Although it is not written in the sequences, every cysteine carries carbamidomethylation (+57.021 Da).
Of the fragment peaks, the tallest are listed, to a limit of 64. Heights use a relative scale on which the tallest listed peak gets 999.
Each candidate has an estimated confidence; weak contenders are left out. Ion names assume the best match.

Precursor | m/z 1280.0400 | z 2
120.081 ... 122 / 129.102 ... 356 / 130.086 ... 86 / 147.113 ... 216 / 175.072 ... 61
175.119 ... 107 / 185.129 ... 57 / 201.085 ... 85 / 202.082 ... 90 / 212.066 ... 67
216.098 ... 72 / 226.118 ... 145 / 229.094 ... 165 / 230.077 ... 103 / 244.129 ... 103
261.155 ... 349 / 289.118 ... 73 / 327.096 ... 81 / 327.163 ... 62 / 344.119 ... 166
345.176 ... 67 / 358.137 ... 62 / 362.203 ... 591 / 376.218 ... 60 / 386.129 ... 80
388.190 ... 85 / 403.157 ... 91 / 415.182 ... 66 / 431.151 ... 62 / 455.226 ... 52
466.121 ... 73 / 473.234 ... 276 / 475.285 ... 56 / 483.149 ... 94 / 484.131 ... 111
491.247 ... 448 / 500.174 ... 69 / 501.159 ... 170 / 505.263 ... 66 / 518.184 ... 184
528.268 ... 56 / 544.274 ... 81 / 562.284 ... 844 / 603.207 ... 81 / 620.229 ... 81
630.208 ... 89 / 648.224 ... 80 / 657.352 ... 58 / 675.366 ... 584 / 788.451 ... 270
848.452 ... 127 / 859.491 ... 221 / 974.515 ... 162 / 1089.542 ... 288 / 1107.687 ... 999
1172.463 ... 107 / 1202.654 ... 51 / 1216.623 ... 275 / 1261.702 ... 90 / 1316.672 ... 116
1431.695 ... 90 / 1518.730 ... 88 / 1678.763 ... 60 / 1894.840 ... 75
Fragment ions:
  147.113 y1 +K
  261.155 y2 +N
  362.203 y3 +T
  491.247 y4 +E
  562.284 y5 +A
  675.366 y6 +L
  788.451 y7 +L
  859.491 y8 +A
  974.515 y9 +D
  1089.542 y10 +D
  1316.672 y12 +NI
  1431.695 y13 +D
  1518.730 y14 +S
  1678.763 y15 +C
  1894.840 y17 +DT
  175.072 b2 +SS
  289.118 b3 +N
  403.157 b4 +N
  518.184 b5 +D
  129.102 y1-18
  130.086 y1-17
  244.129 y2-17
  345.176 y3-17
  473.234 y4-18
  544.274 y5-18
  657.352 y6-18
  386.129 b4-17
  500.174 b5-18
  501.159 b5-17
  648.224 b6-17
  185.129 internal AL
  201.085 internal AE
  202.082 internal SN
  216.098 internal TN
  229.094 internal NN
  230.077 internal ND
  344.119 internal NND
  415.182 internal IDDA
  431.151 internal SNND
  120.081 immonium F
Call: SSNNDFDTCSDNIDDALLAETNK
Estimated confidence: secure
Other contenders: nothing close
Modifications: only the fixed ones
Formula: C102H159N29O46S
Error: -2.4 ppm
Bond coverage: 19 of 22
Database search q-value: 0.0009
Protein: DNA helicase (LOC118267387, A0A9R0D1R2)
Position in protein: 623-645

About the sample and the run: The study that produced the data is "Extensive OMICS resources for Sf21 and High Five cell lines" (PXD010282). Species in the dataset: Spodoptera frugiperda and Trichoplusia ni. Conditions of this sample: strain: Sf21; material: cells; extract: tryptic peptides, high pH reversed-phase prefractionated; method: MaxQuant Andromeda peak list, HCD FTMS. Proteins were cut into peptides with trypsin. Fragments with a clear isotope pattern were recalculated as singly charged ions.